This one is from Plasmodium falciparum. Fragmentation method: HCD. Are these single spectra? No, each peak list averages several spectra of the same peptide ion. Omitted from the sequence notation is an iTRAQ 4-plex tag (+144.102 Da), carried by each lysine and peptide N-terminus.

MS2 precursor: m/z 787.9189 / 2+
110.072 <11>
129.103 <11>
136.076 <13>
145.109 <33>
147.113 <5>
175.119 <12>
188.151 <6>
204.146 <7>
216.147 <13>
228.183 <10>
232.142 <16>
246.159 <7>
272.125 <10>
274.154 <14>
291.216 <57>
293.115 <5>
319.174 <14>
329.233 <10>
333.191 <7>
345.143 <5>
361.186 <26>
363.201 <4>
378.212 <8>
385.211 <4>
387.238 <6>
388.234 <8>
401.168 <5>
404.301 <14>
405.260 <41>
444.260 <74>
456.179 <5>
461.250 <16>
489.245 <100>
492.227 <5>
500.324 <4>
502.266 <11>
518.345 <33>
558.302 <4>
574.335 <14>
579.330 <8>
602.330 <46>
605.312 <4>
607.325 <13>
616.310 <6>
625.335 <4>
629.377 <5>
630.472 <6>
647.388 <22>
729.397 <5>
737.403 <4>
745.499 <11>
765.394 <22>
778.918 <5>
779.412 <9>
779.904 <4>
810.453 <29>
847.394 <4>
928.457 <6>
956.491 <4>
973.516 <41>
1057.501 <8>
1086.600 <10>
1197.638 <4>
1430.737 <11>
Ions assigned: {"291.22": "y1 +K", "405.26": "y2 +N", "518.35": "y3 +L", "647.39": "y4 +E", "810.45": "y5 +Y", "973.52": "y6 +Y", "1086.60": "y7 +I", "232.14": "b1 +S", "361.19": "b2 +E", "489.25": "b3 +Q", "602.33": "b4 +I", "765.39": "b5 +Y", "928.46": "b6 +Y", "1057.50": "b7 +E", "388.23": "y2-NH3", "629.38": "y4-H2O", "956.49": "y6-NH3", "1197.64": "y8-NH3", "204.15": "a1", "333.19": "a2", "461.25": "a3", "574.34": "a4", "737.40": "a5", "778.92": "precursor-H2O^2+", "779.41": "precursor-NH3^2+", "293.12": "YE internal", "456.18": "YYE internal", "136.08": "immonium Y", "145.11": "tag ion", "779.90": "precursor-NH3^2+ isotope"}
Peptide: SEQIYYELNK (99%)
Modifications: only the fixed ones
Formula: C66[13C]6H111N15[15N]2O22
Residues whose order the peaks leave open: none